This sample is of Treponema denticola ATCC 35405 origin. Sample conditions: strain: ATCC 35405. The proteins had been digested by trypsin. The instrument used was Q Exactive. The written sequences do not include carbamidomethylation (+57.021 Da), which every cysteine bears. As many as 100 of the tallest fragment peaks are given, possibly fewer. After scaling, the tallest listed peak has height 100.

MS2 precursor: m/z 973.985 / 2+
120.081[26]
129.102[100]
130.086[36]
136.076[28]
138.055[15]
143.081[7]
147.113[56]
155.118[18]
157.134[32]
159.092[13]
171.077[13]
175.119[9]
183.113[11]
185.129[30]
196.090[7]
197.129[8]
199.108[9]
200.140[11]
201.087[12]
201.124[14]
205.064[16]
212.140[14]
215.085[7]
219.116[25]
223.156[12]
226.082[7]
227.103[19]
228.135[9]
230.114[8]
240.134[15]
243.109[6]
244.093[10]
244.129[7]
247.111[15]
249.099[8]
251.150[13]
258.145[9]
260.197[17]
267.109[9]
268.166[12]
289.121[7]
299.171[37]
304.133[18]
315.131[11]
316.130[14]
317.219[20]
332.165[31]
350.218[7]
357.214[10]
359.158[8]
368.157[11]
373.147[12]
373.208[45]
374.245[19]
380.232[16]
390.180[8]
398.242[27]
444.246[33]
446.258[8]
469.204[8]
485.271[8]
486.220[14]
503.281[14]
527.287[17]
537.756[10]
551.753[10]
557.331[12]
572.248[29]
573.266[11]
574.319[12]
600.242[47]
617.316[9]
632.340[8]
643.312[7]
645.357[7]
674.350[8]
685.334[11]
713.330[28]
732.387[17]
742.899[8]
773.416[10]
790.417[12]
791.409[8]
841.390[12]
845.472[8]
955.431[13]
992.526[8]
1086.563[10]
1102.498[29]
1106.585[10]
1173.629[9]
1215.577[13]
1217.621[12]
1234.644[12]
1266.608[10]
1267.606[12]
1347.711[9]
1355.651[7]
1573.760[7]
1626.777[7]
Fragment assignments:
120.081	immonium F
129.102	y1-H2O
130.086	y1-NH3
147.113	y1
215.085	b2-H2O
230.114	internal SAA
260.197	y2
315.131	internal AEN
316.130	b3-H2O
357.214	y3-NH3
359.158	internal SAAE
368.157	internal TEH
374.245	y3
390.180	internal QNF
469.204	internal TTEH
485.271	y4-H2O
503.281	y4
551.753	b9 2+
572.248	a5
574.319	y5
600.242	b5
645.357	y6
685.334	a6
713.330	b6
732.387	y7
742.899	y13 2+
841.390	b7
845.472	y8
955.431	b8
1102.498	b9
1106.585	y10
1215.577	b10
1217.621	y11-NH3
1234.644	y11
1347.711	y12
1355.651	b12-H2O
Putative peptide: MTTEHIQNFISAAENIK
Probability correct: 0.99
Modified residues: none
Intensity explained: 42%
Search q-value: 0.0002
Protein's organism: Treponema denticola
Order taken from the database: M1-E4